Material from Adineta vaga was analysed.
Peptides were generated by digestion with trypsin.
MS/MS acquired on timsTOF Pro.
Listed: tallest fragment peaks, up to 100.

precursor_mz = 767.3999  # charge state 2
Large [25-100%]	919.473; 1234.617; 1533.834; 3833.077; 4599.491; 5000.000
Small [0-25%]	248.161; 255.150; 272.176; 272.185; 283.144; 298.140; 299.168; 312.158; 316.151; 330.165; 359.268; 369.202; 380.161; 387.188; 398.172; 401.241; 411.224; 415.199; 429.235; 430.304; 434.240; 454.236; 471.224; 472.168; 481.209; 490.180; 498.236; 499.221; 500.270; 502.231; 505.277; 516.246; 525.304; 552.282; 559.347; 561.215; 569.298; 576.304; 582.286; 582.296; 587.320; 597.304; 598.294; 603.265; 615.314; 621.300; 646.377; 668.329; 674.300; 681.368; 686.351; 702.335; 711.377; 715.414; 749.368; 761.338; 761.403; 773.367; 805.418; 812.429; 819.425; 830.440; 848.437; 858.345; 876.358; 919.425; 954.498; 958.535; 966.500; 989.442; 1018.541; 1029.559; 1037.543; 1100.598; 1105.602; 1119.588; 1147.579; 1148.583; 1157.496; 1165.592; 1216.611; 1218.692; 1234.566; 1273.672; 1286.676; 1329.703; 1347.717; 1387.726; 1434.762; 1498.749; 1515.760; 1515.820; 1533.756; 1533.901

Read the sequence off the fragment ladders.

The precursor ion at m/z 767.3999 carries charge 2+, so its neutral mass is 1532.785 Da.

y series, read from the C-terminus, starting from water plus a proton (19.018):
y? 359.268: +340.250 = an open gap
y? 430.304: +71.036 = A
y? 559.347: +129.043 = E
y? 646.377: +87.030 = S
y? 761.403: +115.026 = D
y? 848.437: +87.034 = S
y? 919.473: +71.036 = A
y? 1018.541: +99.068 = V
y? 1119.588: +101.047 = T
y? 1234.617: +115.029 = D
y? 1347.717: +113.100 = L/I
MH+ minus the last y ion: 186.08 = W

Here is the b series, read from the N-terminus and starting from a proton (1.007):
b? 415.199: +414.192 = an open gap
b? 516.246: +101.047 = T
b? 615.314: +99.068 = V
b? 686.351: +71.037 = A

Sequence with mass gaps: WLDTVASDSEA{340.250}. L = Leu or Ile.

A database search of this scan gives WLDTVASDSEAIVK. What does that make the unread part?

Gap 340.250 -> IVK (340.247)
Calculated mass 1532.772 Da; observed 1532.785 Da.

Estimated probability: 99%
Peak labels:
y3: 359.268
y4: 430.304
y5: 559.347
y6: 646.377
y7: 761.403
y8: 848.437
y9: 919.473
y10: 1018.541
y11: 1119.588
y12: 1234.617
y13: 1347.717
b3: 415.199
b4: 516.246
b5: 615.314
b6: 686.351
y12-18: 1216.611
y13-18: 1329.703
b4-18: 498.236
b5-18: 597.304
a2: 272.176
a5: 587.320
internal LDT-18: 312.158
internal LDT: 330.165
internal DTVA: 387.188
Probable co-eluting peptide: VSELFKDPIAWTK [z=2] - y2 248.161, b3 316.151, b4 429.235, y3 434.240, y4 505.277, b5 576.304, y6 715.414, b7 819.425, y7 830.440, y8 958.535, b9 1029.559, b10 1100.598, y9 1105.602, y10 1218.692, b11 1286.676, b12 1387.726, y12 1434.762